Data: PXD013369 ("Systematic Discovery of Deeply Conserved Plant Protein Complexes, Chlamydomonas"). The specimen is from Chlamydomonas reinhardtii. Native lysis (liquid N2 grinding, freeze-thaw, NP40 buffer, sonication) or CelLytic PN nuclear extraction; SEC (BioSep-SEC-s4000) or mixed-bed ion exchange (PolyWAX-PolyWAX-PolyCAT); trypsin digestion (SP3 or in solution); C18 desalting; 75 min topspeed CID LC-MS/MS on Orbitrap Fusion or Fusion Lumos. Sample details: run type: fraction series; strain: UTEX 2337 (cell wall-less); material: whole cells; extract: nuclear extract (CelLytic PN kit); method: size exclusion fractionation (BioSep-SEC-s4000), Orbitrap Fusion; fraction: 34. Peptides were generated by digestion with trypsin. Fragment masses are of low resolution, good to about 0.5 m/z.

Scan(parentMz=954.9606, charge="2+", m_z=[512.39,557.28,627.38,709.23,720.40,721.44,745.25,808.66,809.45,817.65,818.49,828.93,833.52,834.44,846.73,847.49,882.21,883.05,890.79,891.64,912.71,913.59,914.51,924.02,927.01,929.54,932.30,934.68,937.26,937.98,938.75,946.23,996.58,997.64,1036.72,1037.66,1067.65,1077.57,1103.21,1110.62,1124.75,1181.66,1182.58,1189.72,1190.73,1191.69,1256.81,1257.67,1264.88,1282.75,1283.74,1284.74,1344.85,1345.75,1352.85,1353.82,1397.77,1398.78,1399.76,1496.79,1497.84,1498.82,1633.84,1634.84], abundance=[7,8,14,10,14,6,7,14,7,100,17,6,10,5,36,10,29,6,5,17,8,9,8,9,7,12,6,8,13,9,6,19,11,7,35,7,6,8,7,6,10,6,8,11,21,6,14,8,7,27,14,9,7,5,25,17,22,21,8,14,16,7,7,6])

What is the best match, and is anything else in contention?
FKHVDTNAYLYSHDAK 0.99

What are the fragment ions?
512.39 [b4+], 557.28 [y5+], 627.38 [b5+], 720.40 [y6+], 721.44 [y6+ iso1], 808.66 [y14-H2O++], 817.65 [y14++], 833.52 [y7+], 834.44 [y7+ iso1], 846.73 [b14++], 913.59 [b8+], 946.23 [p-H2O++], 996.58 [y8+], 997.64 [y8+ iso1], 1067.65 [y9+], 1181.66 [y10+], 1189.72 [b10+], 1282.75 [y11+], 1283.74 [y11+ iso1], 1352.85 [b11+], 1353.82 [b11+ iso1], 1397.77 [y12+], 1398.78 [y12+ iso1], 1496.79 [y13+], 1497.84 [y13+ iso1], 1633.84 [y14+], 1634.84 [y14+ iso1]

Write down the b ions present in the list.
b4, b5, b8, b10, b11 and b14.

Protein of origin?
MIR domain-containing protein (CHLRE_13g571750v5, A8HSJ6), residues 159 to 174.

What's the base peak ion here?
The peak at m/z 817.65 is the ion y14++, which here means the last 14 residues (HVDTNAYLYSHDAK), charge 2+.

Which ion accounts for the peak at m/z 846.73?
At m/z 846.73: b14++, corresponding to the first 14 residues (FKHVDTNAYLYSHD), charge 2+.